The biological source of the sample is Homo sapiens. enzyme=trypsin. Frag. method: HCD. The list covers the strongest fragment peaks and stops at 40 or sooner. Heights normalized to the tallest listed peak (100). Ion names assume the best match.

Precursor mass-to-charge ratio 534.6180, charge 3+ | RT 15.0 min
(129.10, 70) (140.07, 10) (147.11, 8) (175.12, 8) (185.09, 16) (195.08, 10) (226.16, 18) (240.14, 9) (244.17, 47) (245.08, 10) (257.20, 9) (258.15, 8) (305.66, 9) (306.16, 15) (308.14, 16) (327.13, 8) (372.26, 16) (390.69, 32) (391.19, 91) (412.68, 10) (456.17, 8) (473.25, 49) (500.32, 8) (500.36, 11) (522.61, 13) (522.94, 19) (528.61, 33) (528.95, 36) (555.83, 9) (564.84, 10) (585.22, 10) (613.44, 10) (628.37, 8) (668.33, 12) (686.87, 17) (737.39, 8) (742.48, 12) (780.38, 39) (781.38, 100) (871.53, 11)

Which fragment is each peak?
y1-H2O = 129.10, y2 = 244.17, precursor-NH3(3+) = 528.95, precursor-H2O(3+) = 528.61, y2-H2O = 226.16, y11(2+) = 686.87, y3 = 372.26, y6 = 742.48, y7 = 871.53, y4 = 500.36, y9(2+) = 564.84, y5 = 613.44, b5-H2O = 585.22, y9-H2O(2+) = 555.83, y1 = 147.11, b3-H2O = 327.13, y8(2+) = 500.32, y12(2+) = 737.39, b4-H2O = 456.17

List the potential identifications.
QTDEEKEELKKPK, 99%

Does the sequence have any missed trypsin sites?
Missed cleavages: 2; C-terminal to K6 and K10.

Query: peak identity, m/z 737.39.
For m/z 737.39, the assignment is y12(2+): the last 12 residues (TDEEKEELKKPK), charge 2+.

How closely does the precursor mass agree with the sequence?
The expected m/z is 534.6175, making the error +0.8 ppm.